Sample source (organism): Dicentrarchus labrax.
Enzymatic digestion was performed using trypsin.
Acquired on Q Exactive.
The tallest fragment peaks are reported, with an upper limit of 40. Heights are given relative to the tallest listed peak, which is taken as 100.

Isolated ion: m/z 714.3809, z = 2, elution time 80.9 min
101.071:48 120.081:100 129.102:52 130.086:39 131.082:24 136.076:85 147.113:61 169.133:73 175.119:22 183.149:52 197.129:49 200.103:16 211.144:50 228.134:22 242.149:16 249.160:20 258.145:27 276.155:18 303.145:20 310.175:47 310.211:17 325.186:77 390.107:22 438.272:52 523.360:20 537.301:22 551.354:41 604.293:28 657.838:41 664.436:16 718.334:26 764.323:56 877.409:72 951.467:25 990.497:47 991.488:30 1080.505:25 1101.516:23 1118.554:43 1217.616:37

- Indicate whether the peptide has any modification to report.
  Yes. To be listed: carbamidomethylation on C7.

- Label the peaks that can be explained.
  imm Q (101.071), y_1-H2O (129.102), y_1-NH3 (130.086), y_1 (147.113), int PV-CO (169.133), a_2 (183.149), int PV (197.129), b_2 (211.144), int VQ (228.134), int QL (242.149), y_2-H2O (258.145), y_2 (276.155), b_3 (310.211), int PVQ (325.186), int C[+57.0215]GGD (390.107), b_4 (438.272), a_5 (523.360), b_5 (551.354), y_6 (604.293), y_12++ (657.838), b_6 (664.436), y_7 (764.323), y_8 (877.409), y_9 (990.497), y_10-NH3 (1101.516), y_10 (1118.554), y_11 (1217.616)

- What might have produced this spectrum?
  1. IPVQLLC[+57.0215]GGDVEK, 0.99

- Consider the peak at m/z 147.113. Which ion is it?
  Ion: y_1. m/z: 147.113. Corresponds to the last residue (K), charge 1+.

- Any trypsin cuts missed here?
  No missed cleavages.

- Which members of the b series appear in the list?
  b2, b3, b4, b5 and b6.